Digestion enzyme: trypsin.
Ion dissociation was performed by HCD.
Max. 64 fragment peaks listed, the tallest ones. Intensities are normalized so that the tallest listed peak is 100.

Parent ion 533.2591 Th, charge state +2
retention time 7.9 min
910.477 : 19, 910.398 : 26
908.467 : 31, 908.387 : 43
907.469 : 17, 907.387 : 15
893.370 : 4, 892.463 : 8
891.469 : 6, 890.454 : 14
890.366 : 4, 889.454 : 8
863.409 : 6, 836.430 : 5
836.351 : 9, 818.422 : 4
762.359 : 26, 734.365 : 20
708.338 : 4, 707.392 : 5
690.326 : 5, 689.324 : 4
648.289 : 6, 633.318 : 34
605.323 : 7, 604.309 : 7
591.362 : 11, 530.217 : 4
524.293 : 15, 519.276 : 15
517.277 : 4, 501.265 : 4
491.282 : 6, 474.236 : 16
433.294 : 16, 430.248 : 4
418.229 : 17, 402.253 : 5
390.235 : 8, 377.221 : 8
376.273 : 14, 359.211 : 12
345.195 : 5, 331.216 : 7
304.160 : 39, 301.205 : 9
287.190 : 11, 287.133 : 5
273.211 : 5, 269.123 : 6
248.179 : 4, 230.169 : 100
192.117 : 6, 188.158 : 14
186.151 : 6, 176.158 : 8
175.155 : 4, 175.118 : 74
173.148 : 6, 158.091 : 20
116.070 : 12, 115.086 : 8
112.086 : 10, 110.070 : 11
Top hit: (tmt)-GMTNEER (prob. 0.99)
PTMs: a TMT 6/10/11-plex tag on the N-terminus; Theoretical neutral mass: 1064.5123 Da; Precursor mass error: -8.2 ppm; Matched intensity: 47%; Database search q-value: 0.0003; Precursor neutral mass: 1064.504 Da
Peaks accounted for: 230.17 whole tag, 175.12 y1+, 304.16 y2+, 633.32 b4+, 762.36 b5+, 734.37 a5+, 158.09 y1-NH3+, 418.23 b2+, 519.28 b3+, 287.19 b1+, 112.09 R-NH3 immonium, 390.24 a2+, 605.32 a4+, 648.29 y5+, 491.28 a3+, 287.13 y2-NH3+, 530.22 y4-NH3+, 501.27 b3-H2O+